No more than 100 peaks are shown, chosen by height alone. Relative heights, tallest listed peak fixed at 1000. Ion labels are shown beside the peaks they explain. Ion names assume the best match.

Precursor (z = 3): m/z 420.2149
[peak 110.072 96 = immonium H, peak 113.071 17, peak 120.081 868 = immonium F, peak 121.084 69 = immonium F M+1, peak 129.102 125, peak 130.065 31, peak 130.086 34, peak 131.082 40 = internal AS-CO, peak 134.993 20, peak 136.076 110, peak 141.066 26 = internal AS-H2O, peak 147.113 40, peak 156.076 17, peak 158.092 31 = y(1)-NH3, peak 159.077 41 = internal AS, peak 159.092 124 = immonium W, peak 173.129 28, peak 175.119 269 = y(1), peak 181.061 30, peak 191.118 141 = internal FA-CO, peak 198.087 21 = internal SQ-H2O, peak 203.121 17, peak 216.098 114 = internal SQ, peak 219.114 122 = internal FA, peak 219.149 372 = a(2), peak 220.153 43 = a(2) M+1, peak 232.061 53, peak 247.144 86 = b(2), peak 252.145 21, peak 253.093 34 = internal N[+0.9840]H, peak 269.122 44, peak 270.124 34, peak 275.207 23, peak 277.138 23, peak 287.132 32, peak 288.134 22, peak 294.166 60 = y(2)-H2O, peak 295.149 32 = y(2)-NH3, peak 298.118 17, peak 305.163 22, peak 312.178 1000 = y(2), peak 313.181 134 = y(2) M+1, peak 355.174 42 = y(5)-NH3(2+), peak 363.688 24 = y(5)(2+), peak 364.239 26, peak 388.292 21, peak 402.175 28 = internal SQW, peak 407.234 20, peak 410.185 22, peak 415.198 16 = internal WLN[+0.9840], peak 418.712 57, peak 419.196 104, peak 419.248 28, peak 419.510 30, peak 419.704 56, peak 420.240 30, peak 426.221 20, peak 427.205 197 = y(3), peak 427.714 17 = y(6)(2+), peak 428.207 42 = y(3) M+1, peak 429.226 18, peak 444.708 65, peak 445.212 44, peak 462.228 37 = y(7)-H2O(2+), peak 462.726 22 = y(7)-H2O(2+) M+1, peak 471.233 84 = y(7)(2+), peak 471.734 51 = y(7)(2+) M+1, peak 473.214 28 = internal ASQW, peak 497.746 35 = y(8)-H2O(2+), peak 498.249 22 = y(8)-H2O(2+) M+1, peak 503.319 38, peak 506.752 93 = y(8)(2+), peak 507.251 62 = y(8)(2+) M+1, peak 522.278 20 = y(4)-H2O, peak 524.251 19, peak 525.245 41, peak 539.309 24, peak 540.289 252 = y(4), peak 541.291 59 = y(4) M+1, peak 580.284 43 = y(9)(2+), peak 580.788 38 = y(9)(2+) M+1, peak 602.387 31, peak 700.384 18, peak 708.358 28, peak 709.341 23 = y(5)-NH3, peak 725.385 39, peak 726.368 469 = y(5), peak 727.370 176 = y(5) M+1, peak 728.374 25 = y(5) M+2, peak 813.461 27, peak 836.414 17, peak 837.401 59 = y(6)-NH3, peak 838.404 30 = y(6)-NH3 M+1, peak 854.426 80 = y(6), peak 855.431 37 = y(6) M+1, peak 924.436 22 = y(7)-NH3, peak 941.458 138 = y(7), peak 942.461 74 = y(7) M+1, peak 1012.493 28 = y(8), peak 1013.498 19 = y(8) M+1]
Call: VFASQWLN[+0.9840]HR
Estimated probability: 0.99
Alternatives: n/a
Mods: deamidation on N8
Molecular formula: C58H83N17O15
Mass error: -2.1 ppm
Explained intensity: 79%
Bonds covered: 9 of 9
Protein's organism: Homo sapiens
Measured neutral mass: 1257.623 Da
Residues whose order the peaks leave open: none

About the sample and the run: Sample: Homo sapiens. The digestion used trypsin. Fragmentation type: HCD.